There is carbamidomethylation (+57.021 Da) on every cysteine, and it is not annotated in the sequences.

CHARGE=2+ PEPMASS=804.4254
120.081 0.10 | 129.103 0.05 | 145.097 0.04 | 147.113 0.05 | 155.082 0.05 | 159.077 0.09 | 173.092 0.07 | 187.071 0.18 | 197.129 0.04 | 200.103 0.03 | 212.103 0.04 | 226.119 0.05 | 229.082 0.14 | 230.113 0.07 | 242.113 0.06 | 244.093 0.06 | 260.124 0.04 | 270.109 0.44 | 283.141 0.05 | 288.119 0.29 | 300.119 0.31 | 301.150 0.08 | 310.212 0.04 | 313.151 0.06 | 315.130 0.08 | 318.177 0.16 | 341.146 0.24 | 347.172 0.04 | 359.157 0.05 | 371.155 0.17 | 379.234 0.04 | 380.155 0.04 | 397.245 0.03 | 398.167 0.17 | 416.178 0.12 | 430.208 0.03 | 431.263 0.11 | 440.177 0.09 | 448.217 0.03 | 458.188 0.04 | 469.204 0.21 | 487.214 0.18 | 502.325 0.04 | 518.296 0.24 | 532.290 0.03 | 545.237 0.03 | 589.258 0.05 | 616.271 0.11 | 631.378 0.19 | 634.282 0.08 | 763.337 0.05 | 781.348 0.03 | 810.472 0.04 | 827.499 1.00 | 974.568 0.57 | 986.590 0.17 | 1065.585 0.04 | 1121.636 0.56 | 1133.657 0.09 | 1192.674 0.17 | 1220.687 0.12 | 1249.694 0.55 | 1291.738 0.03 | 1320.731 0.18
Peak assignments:
147.11: y(1)
318.18: y(3)
431.26: y(4)
518.30: y(5)
631.38: y(6)
827.50: y(8)
974.57: y(9)
1121.64: y(10)
1192.67: y(11)
1249.69: y(12)
1320.73: y(13)
187.07: b(2)
288.12: b(3)
359.16: b(4)
416.18: b(5)
487.21: b(6)
634.28: b(7)
781.35: b(8)
129.10: y(1)-H2O
301.15: y(3)-NH3
810.47: y(8)-NH3
270.11: b(3)-H2O
341.15: b(4)-H2O
398.17: b(5)-H2O
469.20: b(6)-H2O
616.27: b(7)-H2O
763.34: b(8)-H2O
159.08: a(2)
260.12: a(3)
145.10: internal AT-CO
155.08: internal AT-H2O
173.09: internal AT
197.13: internal PV
200.10: internal AGA
212.10: internal TAG-H2O
230.11: internal TAG
310.21: internal PVL
347.17: internal AGAF
397.25: internal PVLS
120.08: imm(F)
Putative IDs:
* DATAGAFFPVLSLGNK, 0.99
Mods: none
Error: +0.5 ppm
Intensity explained: 79%
Cleavages seen: 12 of 15
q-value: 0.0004

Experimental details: Species of origin: Arabidopsis thaliana. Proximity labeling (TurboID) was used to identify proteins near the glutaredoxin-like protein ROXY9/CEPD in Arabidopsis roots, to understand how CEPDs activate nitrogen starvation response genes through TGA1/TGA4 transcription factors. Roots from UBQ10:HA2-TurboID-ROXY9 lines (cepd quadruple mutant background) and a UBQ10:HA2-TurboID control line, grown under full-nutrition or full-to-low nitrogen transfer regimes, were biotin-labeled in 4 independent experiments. Recorded for this sample: strain: Col-0; material: root; treatment: biotin 150 µM, 1 h; extract: streptavidin pull-down of biotinylated proteins. Peptides were produced with trypsin as the protease. Which instrument? Q Exactive HF. Charge deconvolution was applied to those fragments whose charge was readable.